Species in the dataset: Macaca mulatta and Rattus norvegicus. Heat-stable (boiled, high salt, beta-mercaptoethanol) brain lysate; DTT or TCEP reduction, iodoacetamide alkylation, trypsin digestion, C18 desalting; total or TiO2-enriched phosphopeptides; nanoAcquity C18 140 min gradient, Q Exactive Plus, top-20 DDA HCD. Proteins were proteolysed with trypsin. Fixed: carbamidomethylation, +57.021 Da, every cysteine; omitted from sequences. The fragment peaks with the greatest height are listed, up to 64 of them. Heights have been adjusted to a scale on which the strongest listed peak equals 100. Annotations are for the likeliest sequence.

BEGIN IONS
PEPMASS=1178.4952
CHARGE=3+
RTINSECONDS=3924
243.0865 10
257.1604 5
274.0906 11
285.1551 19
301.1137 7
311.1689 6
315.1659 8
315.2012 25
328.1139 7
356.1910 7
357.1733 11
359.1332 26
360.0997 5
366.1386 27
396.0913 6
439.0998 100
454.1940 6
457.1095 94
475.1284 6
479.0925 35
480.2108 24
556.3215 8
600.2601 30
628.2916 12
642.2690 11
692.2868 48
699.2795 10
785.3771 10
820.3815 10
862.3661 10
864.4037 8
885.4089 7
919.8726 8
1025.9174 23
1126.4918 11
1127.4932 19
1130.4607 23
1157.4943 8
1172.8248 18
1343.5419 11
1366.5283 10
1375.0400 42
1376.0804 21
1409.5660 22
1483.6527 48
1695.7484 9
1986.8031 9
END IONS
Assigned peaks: 480.2108 (y4), 692.2868 (y6), 820.3815 (y7), 1409.5660 (y12), 862.3661 (y15(2+)), 919.8726 (y16(2+)), 1025.9174 (y18(2+)), 1375.0400 (y24(2+)), 357.1733 (b3), 600.2601 (b5), 785.3771 (b7), 1126.4918 (b10), 1483.6527 (b13), 1695.7484 (b15), 315.1659 (y3-H2O), 628.2916 (y6-CH4SO), 1366.5283 (y24-NH3(2+)), 454.1940 (b4-NH3), 864.4037 (b8-H2O), 1172.8248 (parent-NH3(3+)), 301.1137 (internal-NEG), 328.1139 (internal-PDD), 360.0997 (internal-DDE), 642.2690 (internal-PDDEGK), 699.2795 (internal-PEDEVE)
What it could be:
#1 NLENEGKPEDEVEPDDEGKSDEEEKPDM[+15.9949]EGK, 0.90
Modifications: oxidation on M28; Formula: C142H221N37O66S; Calculated mass: 3532.4795 Da; Explained intensity: 46%; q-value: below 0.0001; Observed mass: 3532.464 Da; Residues the ladder does not order: N1-E3, N4-E5, G6-K7, P8-D10, E11-E13, P14-D15, E17-K19, S20-E24, P26-D27, M28-K31